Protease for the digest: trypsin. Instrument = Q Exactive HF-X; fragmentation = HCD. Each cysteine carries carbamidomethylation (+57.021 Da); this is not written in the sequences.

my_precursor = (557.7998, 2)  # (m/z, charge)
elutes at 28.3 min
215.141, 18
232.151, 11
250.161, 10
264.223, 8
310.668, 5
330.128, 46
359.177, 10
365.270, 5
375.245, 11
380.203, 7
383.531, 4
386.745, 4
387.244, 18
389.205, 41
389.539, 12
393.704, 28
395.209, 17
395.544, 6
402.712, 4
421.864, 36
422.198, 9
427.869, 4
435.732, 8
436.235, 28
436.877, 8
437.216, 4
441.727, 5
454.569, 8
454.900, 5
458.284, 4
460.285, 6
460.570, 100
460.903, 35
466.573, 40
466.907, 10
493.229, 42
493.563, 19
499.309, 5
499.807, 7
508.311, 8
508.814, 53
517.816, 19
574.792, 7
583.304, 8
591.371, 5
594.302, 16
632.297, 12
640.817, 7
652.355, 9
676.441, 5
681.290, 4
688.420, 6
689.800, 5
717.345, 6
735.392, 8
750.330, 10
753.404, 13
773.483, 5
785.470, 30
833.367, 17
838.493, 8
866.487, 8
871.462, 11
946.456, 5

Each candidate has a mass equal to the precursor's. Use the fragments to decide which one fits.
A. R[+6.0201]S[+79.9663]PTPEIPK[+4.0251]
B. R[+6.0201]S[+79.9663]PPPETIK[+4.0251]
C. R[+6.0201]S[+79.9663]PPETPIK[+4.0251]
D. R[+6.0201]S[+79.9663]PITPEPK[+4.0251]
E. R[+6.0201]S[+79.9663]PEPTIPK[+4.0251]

Option B. b and y ions that find a matching peak: 3 for A, 7 for B, 5 for C, 3 for D and 3 for E.

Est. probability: 99%
What each peak is: [(264.22, "y2"), (365.27, "y3"), (591.37, "y5"), (688.42, "y6"), (785.47, "y7"), (330.13, "b2"), (750.33, "b6"), (232.15, "b2-H3PO4"), (652.36, "b6-H3PO4"), (753.40, "b7-H3PO4"), (833.37, "b7-H2O"), (866.49, "b8-H3PO4"), (946.46, "b8-H2O"), (508.81, "precursor-H3PO4^2+")]